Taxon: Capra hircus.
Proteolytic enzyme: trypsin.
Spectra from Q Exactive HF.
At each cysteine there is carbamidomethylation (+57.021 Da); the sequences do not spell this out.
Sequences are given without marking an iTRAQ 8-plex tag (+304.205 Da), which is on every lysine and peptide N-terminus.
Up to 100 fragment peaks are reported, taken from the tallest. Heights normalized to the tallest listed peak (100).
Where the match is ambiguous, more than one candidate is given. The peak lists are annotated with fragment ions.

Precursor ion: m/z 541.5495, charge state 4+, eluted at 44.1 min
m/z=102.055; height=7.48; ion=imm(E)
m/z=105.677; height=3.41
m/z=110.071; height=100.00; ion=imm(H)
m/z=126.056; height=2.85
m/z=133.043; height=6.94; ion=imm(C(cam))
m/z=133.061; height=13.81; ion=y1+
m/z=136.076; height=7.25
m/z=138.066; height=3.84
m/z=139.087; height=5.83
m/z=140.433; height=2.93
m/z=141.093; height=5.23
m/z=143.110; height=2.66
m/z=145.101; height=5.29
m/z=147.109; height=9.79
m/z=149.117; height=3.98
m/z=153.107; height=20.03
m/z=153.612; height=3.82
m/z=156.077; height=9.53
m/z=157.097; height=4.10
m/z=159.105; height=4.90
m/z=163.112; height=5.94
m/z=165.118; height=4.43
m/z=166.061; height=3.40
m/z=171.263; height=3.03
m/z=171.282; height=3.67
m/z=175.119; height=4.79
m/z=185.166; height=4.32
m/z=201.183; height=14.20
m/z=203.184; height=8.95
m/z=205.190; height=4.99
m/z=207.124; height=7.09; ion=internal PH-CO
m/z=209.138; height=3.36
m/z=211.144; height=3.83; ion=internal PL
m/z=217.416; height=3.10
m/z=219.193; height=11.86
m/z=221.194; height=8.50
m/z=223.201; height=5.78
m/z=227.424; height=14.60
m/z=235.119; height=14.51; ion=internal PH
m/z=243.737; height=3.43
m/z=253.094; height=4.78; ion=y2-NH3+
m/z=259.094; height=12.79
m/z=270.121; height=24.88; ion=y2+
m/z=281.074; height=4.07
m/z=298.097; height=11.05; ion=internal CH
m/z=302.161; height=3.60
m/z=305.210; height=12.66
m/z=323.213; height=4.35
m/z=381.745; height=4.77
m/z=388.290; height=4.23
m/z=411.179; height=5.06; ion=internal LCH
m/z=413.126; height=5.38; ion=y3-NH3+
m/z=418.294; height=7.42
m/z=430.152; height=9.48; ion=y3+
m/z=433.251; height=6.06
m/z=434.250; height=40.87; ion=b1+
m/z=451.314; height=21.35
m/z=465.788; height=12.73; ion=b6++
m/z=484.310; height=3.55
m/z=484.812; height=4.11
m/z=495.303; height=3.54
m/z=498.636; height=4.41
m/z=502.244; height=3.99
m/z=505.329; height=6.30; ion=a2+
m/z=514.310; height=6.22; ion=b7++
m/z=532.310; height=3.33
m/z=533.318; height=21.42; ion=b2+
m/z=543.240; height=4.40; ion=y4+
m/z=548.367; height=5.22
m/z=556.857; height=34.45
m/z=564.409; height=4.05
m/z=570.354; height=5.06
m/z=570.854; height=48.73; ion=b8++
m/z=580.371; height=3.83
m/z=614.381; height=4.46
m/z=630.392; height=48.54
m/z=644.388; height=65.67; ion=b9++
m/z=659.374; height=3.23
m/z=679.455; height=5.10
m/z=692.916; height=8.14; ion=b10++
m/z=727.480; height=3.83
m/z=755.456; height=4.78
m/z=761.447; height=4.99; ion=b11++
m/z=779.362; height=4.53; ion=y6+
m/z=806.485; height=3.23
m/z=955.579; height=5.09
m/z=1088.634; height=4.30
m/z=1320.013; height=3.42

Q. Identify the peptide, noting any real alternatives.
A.
- EVLAGRPLFPHVLCHN (prob. 0.99)

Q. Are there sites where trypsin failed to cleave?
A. Missed sites: 0.

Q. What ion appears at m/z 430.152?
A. That peak, m/z 430.152, is y3+: the last 3 residues (CHN), charge 1+.